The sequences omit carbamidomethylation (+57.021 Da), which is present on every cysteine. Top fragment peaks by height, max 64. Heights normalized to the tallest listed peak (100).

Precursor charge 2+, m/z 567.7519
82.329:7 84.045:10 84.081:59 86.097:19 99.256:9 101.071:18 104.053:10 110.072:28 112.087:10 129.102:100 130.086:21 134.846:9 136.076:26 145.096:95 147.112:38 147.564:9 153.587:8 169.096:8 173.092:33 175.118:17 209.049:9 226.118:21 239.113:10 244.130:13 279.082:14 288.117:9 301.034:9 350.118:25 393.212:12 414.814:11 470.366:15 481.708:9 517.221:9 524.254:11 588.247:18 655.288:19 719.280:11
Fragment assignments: 147.112: y1, 588.247: y4, 719.280: y5, 481.708: y7++, 517.221: y8++, 173.092: b2, 288.117: b3, 129.102: y1-H2O, 130.086: y1-NH3, 524.254: y4-CH4SO, 655.288: y5-CH4SO, 145.096: a2, 84.081: K-NH3 immonium, 104.053: M immonium, 136.076: Y immonium
Sequence: TADKMM[Oxidation]MYK
Match probability: 50%
Lower-ranked matches: TADKMMM[Oxidation]YK (confidence 45%)
Positional isomers that this scan does not fully resolve.
From protein: Glutamine synthetase (glnA, A0A0K2G9R8)

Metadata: This sample is of Nitrospira moscoviensis origin. Soluble proteins: bead/sonication lysis, TCA precipitation, urea, DTT/IAM, trypsin, high pH RP fractionation (8 fractions). Membranes: French press, ultracentrifugation, DDM solubilisation, LysC/trypsin/chymotrypsin digests, Oasis HLB. Nano-LC DDA on Q Exactive Plus, duplicate injections. Recorded for this sample: run type: fraction series; strain: M-1; genome: NZ_CP011801.1; material: cells; medium: NOB mineral salts medium with nitrite; setting: membrane bioreactor, steady state; extract: soluble protein fraction, high pH reversed-phase fractionated; fraction: high pH fraction 3. enzyme=trypsin.